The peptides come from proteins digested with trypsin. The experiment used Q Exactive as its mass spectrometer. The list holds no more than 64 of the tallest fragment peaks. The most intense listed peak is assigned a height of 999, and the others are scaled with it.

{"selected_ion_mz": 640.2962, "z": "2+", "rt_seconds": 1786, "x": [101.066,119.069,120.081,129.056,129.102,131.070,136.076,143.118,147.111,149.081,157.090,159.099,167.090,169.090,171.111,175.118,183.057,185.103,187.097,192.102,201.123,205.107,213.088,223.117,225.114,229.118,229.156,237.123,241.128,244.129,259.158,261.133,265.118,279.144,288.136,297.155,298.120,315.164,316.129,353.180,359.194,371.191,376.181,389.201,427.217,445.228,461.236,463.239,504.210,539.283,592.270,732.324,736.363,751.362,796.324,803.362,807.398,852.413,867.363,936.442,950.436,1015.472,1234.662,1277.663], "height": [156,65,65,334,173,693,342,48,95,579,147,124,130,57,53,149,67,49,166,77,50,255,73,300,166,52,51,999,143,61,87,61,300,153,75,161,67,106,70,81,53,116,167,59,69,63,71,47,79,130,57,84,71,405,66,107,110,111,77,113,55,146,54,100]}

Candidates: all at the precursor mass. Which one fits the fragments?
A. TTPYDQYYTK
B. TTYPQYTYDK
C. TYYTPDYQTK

Answer: C (TYYTPDYQTK). b and y ion matches: 1 for A, 1 for B and 7 for C.

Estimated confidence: confident, 99%
Fragment ions:
mz,ion
129.102,y1-H2O+
136.076,Imm-Y
147.111,y1+
237.123,a2+
265.118,b2+
359.194,y3-NH3+
376.181,y6++
504.210,PDYQ internal
539.283,y4+
751.362,y6+
852.413,y7+
1015.472,y8+